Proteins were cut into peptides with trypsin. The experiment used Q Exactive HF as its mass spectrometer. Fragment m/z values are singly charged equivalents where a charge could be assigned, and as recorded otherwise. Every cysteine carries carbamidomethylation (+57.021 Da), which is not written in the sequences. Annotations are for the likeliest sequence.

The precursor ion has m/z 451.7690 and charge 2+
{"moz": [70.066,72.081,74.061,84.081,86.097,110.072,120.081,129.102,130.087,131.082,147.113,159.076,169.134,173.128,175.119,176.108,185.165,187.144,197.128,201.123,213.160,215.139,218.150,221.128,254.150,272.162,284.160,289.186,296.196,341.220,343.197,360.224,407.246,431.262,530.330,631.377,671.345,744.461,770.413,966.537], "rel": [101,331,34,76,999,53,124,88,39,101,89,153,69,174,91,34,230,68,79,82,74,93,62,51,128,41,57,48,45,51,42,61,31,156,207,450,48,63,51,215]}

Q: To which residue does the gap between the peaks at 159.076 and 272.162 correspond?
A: The two peaks differ by 113.086; this matches leucine or isoleucine (L/I), residue mass 113.084.

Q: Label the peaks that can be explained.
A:
y1 +K: 147.113
y2 +A: 218.150
y3 +A: 289.186
y4 +A: 360.224
y5 +A: 431.262
y6 +V: 530.330
y7 +T: 631.377
y8 +I: 744.461
b2 +AS: 159.076
b3 +I: 272.162
y1-H2O: 129.102
y1-NH3: 130.087
y2-NH3: 201.123
y4-NH3: 343.197
y9-H2O²⁺: 407.246
b3-H2O: 254.150
a2: 131.082
internal IT-CO: 187.144
internal IT-H2O: 197.128
internal IT: 215.139
Imm-V: 72.081
Imm-T: 74.061
Imm-K-NH3: 84.081
Imm-L/I: 86.097

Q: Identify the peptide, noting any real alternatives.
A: ASITVAAAAK - 0.99

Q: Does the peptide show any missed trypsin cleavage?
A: No.